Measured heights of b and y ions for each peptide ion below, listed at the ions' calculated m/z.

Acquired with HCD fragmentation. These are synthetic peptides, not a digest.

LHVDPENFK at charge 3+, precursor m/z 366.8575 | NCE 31
147.113, int 43 y1
204.616, int 1 y3 2+
233.126, int 12 b4 2+
251.150, int 69 b2
281.653, int 3 b5 2+
294.181, int 24 y2
317.663, int 11 y5 2+
346.174, int 4 b6 2+
350.219, int 21 b3
408.224, int 61 y3
465.246, int 100 b4
493.241, int 1 y8 2+
537.267, int 12 y4
562.298, int 16 b5
634.320, int 8 y5
691.341, int 4 b6

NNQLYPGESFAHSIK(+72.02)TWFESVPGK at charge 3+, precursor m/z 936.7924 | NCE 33
147.113, int 17 y1
204.134, int 17 y2
229.093, int 21 b2
301.187, int 100 y3
357.152, int 41 b3
400.255, int 6 y4
470.236, int 15 b4
633.299, int 4 b5
1088.539, int 11 y19 2+
1250.642, int 5 y10

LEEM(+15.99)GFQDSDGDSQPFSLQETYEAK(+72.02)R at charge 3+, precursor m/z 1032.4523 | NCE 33
175.119, int 76 y1
243.134, int 31 b2
372.177, int 27 b3
375.235, int 11 y2
446.272, int 55 y3
519.212, int 13 b4
575.315, int 48 y4
723.302, int 23 b6
738.378, int 45 y5
770.886, int 38 y12 2+
839.426, int 84 y6
851.360, int 21 b7
968.468, int 100 y7
1096.527, int 100 y8
1209.611, int 36 y9
1296.643, int 73 y10
1443.711, int 17 y11
1540.764, int 73 y12

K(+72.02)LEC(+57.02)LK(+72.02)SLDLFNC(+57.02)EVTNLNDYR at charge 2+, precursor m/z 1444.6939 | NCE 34
175.119, int 28 y1
314.207, int 38 b2
338.182, int 100 y2
443.250, int 28 b3
453.209, int 9 y3
567.252, int 18 y4
680.336, int 13 y5
794.379, int 24 y6
895.427, int 44 y7
994.495, int 18 y8
997.484, int 6 b15 2+
1123.538, int 9 y9

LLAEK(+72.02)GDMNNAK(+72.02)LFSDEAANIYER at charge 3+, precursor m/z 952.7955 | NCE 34
175.119, int 100 y1
227.175, int 34 b2
467.225, int 21 y3
836.426, int 38 y7
965.469, int 29 y8
1080.496, int 35 y9
1167.528, int 49 y10
1314.596, int 41 y11
1315.606, int 38 y22 2+
1427.680, int 23 y12

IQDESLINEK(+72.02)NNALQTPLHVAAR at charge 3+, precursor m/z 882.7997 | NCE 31
175.119, int 59 y1
242.150, int 89 b2
246.156, int 10 y2
277.164, int 8 y5 2+
317.193, int 55 y3
333.706, int 2 y6 2+
357.177, int 37 b3
382.232, int 24 y7 2+
416.262, int 25 y4
432.756, int 10 y8 2+
486.219, int 9 b4
553.320, int 37 y5
553.327, int 37 y10 2+
573.251, int 8 b5
686.336, int 24 b6
702.889, int 8 y13 2+
763.457, int 100 y7
771.376, int 6 b13 2+
799.420, int 3 b7
802.947, int 18 y14 2+
864.505, int 49 y8
867.468, int 11 y15 2+
924.490, int 39 y16 2+
981.032, int 23 y17 2+
992.564, int 45 y9
1037.574, int 13 y18 2+
1042.505, int 2 b9
1081.090, int 11 y19 2+
1105.648, int 31 y10
1116.069, int 2 b19 2+
1145.611, int 3 y20 2+
1176.685, int 7 y11
1203.125, int 48 y21 2+
1236.640, int 1 b22 2+
1290.728, int 10 y12
1404.771, int 18 y13
1604.887, int 7 y14
1733.929, int 2 y15
1847.972, int 2 y16

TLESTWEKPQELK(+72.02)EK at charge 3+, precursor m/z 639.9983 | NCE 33
147.113, int 15 y1
215.139, int 59 b2
276.155, int 10 y2
344.182, int 7 b3
472.258, int 10 y7 2+
476.271, int 13 y3
536.306, int 19 y8 2+
589.356, int 8 y4
600.827, int 6 y9 2+
693.867, int 21 y10 2+
718.398, int 9 y5
744.391, int 17 y11 2+
787.907, int 31 y12 2+
846.457, int 6 y6
852.428, int 44 y13 2+
908.970, int 3 y14 2+
943.509, int 100 y7
1071.604, int 26 y8
1200.647, int 13 y9
1386.726, int 8 y10

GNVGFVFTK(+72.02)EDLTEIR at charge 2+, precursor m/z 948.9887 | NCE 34
172.072, int 23 b2
175.119, int 13 y1
271.140, int 9 b3
288.203, int 17 y2
328.162, int 8 b4
417.246, int 5 y3
475.230, int 9 b5
518.293, int 8 y4
574.298, int 4 b6
588.809, int 1 y9 2+
631.377, int 21 y5
662.343, int 1 y10 2+
746.404, int 13 y6
805.391, int 1 b14 2+
875.447, int 23 y7
1075.563, int 24 y8
1176.611, int 51 y9
1323.679, int 100 y10
1422.747, int 48 y11
1569.816, int 11 y12
1626.837, int 18 y13
1725.906, int 1 y14

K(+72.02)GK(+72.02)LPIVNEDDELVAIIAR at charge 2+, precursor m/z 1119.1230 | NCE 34
175.119, int 5 y1
246.156, int 3 y2
258.145, int 8 b2
359.240, int 7 y3
458.261, int 100 b3
472.324, int 4 y4
543.361, int 12 y5
571.345, int 12 b4
642.430, int 3 y6
668.398, int 3 b5
755.514, int 3 y7
781.482, int 2 b6
833.954, int 3 y15 2+
880.550, int 1 b7
884.556, int 10 y8
999.583, int 9 y9
1114.610, int 8 y10
1243.653, int 5 y11
1357.696, int 20 y12
1456.764, int 18 y13
1569.848, int 4 y14
1666.901, int 59 y15
1779.985, int 5 y16

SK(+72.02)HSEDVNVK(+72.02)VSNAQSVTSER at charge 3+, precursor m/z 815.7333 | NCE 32
175.119, int 32 y1
288.155, int 6 b2
296.158, int 1 y5 2+
304.162, int 4 y2
321.148, int 1 b5 2+
391.194, int 14 y3
425.214, int 11 b3
485.217, int 11 b8 2+
492.241, int 21 y4
512.246, int 4 b4
534.751, int 1 b9 2+
539.760, int 2 y10 2+
589.294, int 1 y11 2+
591.310, int 13 y5
634.810, int 10 b10 2+
641.289, int 4 b5
678.342, int 20 y6
684.344, int 3 b11 2+
738.886, int 2 y13 2+
756.316, int 15 b6
806.400, int 46 y7
820.400, int 1 b14 2+
855.384, int 17 b7
877.437, int 31 y8
884.429, int 1 b15 2+
969.427, int 44 b8
991.480, int 25 y9
1068.496, int 66 b9
1078.512, int 55 y10
1079.522, int 100 y19 2+
1177.581, int 41 y11
1179.580, int 2 y20 2+
1268.612, int 11 b10
1367.680, int 3 b11
1377.697, int 11 y12
1454.712, int 1 b12
1476.765, int 1 y13
1639.792, int 1 b14

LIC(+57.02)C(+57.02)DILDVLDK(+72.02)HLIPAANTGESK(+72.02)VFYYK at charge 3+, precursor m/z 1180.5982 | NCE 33
147.113, int 9 y1
227.175, int 31 b2
310.176, int 23 y2
473.239, int 19 y3
620.308, int 35 y4
719.376, int 12 y5
823.907, int 8 y14 2+
919.492, int 7 y6
1105.578, int 5 y18 2+
1135.567, int 5 y8
1192.589, int 17 y9
1267.635, int 4 b22 2+
1293.636, int 12 y10
1326.681, int 4 y22 2+
1383.224, int 8 y23 2+
1407.679, int 13 y11
1439.766, int 4 y24 2+
1478.716, int 10 y12
1549.753, int 6 y13
1646.806, int 100 y14
1759.890, int 15 y15
1872.974, int 6 y16